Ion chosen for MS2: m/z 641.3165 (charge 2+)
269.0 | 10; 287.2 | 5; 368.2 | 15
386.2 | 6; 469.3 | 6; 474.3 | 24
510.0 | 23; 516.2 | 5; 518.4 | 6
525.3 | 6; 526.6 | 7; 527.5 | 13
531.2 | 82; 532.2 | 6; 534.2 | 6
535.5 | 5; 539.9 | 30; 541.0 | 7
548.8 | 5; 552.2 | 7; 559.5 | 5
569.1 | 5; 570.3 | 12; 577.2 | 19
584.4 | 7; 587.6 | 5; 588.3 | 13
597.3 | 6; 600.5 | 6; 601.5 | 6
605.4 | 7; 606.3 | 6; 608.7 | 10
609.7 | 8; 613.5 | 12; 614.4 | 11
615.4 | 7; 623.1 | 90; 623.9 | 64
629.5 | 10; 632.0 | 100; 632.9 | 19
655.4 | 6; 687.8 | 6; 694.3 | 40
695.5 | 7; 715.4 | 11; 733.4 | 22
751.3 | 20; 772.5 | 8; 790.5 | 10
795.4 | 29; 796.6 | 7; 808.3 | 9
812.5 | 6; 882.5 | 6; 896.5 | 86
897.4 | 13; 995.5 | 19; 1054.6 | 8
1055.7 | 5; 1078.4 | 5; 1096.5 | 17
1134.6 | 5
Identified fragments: 269.0 = b3-H2O, 287.2 = b3, 368.2 = b4-H2O, 386.2 = b4, 469.3 = b5-H2O, 474.3 = y4, 531.2 = y5, 532.2 = y5 isotope, 539.9 = y10-H2O(2+), 548.8 = y10(2+), 570.3 = b6-H2O, 588.3 = b6, 632.0 = parent-H2O(2+), 694.3 = y6, 695.5 = y6 isotope, 733.4 = b7-H2O, 751.3 = b7, 795.4 = y7, 808.3 = b8, 896.5 = y8, 897.4 = y8 isotope, 995.5 = y9, 1078.4 = y10-H2O, 1096.5 = y10
Possible sequences:
1. GQTVTTYGPAMR | 0.99
Modified residues: none
Chemical formula: C54H88N16O18S
Error: +0.1 ppm
Residues whose order the peaks leave open: G1-Q2, P9-R12

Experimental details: Protease: trypsin. Spectra were acquired by CID fragmentation; the instrument was LTQ Orbitrap Velos. Fragments were measured at unit resolution, so match them within 0.5 m/z.